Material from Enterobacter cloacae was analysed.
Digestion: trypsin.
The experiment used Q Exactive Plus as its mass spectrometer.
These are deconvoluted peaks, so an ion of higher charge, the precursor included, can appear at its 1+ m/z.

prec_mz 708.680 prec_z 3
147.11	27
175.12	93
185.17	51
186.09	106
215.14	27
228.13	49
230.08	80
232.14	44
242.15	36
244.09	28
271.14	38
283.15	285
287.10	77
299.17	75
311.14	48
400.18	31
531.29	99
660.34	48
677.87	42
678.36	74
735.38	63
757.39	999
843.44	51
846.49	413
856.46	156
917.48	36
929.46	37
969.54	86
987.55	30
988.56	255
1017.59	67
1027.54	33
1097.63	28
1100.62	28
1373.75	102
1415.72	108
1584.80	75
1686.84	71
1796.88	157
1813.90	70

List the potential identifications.
* YFQTDN(+0.98)AADKLVPEGIEGR, 0.95

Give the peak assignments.
175.12 y1, 232.14 y2, 283.15 a2, 311.14 b2, 531.29 y5, 660.34 y6, 677.87 y13 2+, 735.38 y14 2+, 757.39 y7, 843.44 y16 2+, 856.46 y8, 969.54 y9, 1097.63 y10, 1584.80 y15, 1796.88 y17-NH3, 1813.90 y17